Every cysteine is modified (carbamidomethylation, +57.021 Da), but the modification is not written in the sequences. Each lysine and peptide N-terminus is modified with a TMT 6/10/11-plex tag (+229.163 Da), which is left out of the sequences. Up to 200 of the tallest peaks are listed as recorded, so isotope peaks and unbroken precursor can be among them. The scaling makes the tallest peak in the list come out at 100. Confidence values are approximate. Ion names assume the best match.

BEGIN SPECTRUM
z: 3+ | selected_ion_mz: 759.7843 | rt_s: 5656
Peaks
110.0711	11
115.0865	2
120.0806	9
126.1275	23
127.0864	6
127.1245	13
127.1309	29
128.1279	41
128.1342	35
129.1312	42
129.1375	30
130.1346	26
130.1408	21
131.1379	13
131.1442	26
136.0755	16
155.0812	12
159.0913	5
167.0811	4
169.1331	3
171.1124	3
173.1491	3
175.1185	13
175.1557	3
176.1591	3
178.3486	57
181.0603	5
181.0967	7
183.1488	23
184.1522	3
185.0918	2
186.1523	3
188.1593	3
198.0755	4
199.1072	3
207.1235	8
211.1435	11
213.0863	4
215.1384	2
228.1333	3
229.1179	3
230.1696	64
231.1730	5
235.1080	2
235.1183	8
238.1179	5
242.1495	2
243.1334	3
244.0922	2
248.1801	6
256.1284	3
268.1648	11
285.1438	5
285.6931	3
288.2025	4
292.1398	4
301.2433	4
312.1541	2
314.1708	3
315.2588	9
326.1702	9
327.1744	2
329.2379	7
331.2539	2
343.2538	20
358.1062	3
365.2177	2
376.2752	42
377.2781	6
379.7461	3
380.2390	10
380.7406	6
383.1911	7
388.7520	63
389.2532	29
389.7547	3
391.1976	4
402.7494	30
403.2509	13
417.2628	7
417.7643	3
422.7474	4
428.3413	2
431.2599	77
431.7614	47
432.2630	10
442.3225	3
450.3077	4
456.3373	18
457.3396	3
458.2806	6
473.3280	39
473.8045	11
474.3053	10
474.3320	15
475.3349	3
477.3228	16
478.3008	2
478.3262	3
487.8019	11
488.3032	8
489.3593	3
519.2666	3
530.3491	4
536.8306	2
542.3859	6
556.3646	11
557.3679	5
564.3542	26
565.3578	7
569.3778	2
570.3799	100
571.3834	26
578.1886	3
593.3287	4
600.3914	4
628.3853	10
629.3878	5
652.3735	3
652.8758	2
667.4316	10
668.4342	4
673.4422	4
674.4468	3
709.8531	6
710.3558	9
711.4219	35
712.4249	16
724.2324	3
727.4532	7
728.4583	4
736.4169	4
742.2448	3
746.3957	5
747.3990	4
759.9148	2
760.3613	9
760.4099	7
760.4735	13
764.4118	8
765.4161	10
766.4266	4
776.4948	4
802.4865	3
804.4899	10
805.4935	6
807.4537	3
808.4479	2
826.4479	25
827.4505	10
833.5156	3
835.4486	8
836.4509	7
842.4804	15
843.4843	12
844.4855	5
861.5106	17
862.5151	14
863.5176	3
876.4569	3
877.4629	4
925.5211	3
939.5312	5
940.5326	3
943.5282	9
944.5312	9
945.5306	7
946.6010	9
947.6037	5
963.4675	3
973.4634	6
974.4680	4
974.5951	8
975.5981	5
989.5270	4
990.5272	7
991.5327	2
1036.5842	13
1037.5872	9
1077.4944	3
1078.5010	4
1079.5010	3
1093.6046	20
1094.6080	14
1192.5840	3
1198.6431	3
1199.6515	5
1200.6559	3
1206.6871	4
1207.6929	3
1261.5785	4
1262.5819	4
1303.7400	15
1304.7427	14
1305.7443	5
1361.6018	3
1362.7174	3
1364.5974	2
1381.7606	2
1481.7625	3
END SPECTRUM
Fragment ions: 110.07 [H immonium], 120.08 [F immonium], 126.13 [reporter ion], 127.09 [internal GP-CO], 127.12 [reporter ion], 127.13 [reporter ion], 128.13 [reporter ion], 128.13 [reporter ion], 129.13 [reporter ion], 129.14 [reporter ion], 130.13 [reporter ion], 130.14 [reporter ion], 131.14 [reporter ion], 131.14 [reporter ion], 155.08 [internal GP], 171.11 [internal GI], 183.15 [internal IP-CO], 184.15 [internal IP-CO isotope], 207.12 [internal PH-CO], 211.14 [internal IP], 228.13 [internal LN], 229.12 [internal LD], 230.17 [cleaved tag], 231.17 [cleaved tag isotope], 235.11 [internal FS], 235.12 [internal PH], 268.16 [internal GIP], 292.14 [internal PHG], 315.26 [a_1], 326.17 [internal PLD], 327.17 [internal PLD isotope], 343.25 [b_1], 365.22 [internal PLGP], 376.28 [y_1], 377.28 [y_1 isotope], 383.19 [internal GPLD], 402.75 [b_5++], 403.25 [b_5++ isotope], 422.75 [b_6-NH3++], 428.34 [a_2], 431.26 [b_6++], 431.76 [b_6++ isotope], 432.26 [b_6++ 2nd isotope], 456.34 [b_2], 457.34 [b_2 isotope], 477.32 [y_2], 478.30 [internal PLGPL], 478.33 [y_2 isotope], 487.80 [b_7++], 488.30 [b_7++ isotope], 542.39 [a_3], 564.35 [y_3], 565.36 [y_3 isotope], 570.38 [b_3], 571.38 [b_3 isotope], 593.33 [internal PLGPLD], 652.37 [y_10++], 652.88 [y_10++ isotope], 667.43 [b_4], 668.43 [b_4 isotope], 711.42 [y_4], 712.42 [y_4 isotope], 776.49 [a_5], 804.49 [b_5], 805.49 [b_5 isotope], 826.45 [y_5], 827.45 [y_5 isotope], 833.52 [a_6], 861.51 [b_6], 862.52 [b_6 isotope], 863.52 [b_6 2nd isotope], 939.53 [y_6], 940.53 [y_6 isotope], 946.60 [a_7], 947.60 [a_7 isotope], 974.60 [b_7], 975.60 [b_7 isotope], 1036.58 [y_7], 1037.59 [y_7 isotope], 1093.60 [y_8], 1094.61 [y_8 isotope], 1206.69 [y_9], 1207.69 [y_9 isotope], 1303.74 [y_10], 1304.74 [y_10 isotope], 1305.74 [y_10 2nd isotope]
Sequence: ILNPHGIPLGPLDFSTK
Probability: 0.99
Mods: only the fixed ones; Elemental formula: C101[13C]8H175N23[15N]2O27; Mass error: +0.5 ppm; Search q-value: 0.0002; Organism: Homo sapiens
Likely co-fragmented peptide: LDGLVDTPTGYIESLPK (3+, m/z 759.43): 458.28 [b_2], 473.33 [y_2], 628.39 [b_4], 673.44 [y_4], 727.45 [b_5], 802.49 [y_5], 842.48 [b_6], 943.53 [b_7], 1198.64 [b_10]

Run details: Species in the dataset: Homo sapiens and Mus musculus. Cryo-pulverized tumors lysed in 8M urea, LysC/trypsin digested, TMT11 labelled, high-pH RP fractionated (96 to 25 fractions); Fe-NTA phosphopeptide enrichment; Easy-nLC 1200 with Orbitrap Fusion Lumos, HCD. Sample conditions: material: patient-derived xenograft tumor; clinical group: ER-positive breast cancer; fraction: 05. Proteins were cut into peptides with trypsin. Fragmented using HCD.